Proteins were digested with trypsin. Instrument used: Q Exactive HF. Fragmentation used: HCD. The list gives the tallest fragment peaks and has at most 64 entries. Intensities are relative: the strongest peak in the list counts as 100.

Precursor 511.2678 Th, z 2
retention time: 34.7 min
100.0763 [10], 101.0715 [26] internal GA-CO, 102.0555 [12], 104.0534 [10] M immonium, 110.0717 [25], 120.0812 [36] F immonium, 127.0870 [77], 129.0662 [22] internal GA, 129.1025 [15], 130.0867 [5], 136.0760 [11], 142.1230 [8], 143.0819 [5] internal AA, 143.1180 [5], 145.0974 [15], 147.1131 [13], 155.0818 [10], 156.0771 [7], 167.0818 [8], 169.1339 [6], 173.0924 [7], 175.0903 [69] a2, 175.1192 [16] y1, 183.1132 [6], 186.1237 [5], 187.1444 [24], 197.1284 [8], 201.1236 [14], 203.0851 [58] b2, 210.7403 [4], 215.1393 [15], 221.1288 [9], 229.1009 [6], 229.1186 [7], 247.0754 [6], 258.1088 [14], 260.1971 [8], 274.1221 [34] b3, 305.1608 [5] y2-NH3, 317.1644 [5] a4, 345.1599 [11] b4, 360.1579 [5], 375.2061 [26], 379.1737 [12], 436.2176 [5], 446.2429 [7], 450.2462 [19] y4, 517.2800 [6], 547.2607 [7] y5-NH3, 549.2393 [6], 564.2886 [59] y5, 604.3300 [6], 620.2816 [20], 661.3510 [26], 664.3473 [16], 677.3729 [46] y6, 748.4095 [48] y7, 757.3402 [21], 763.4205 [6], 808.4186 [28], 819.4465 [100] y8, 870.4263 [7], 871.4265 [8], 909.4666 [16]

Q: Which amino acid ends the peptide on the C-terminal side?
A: R = arginine.

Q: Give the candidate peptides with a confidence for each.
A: AMAAINGAFR
Estimated confidence: 99%
Probable co-eluting peptide: ITFGGSAEIK (2+), giving 147.1131 (y1); 215.1393 (b2); 260.1971 (y2); 604.3300 (y6); 661.3510 (y7); 808.4186 (y8); 909.4666 (y9)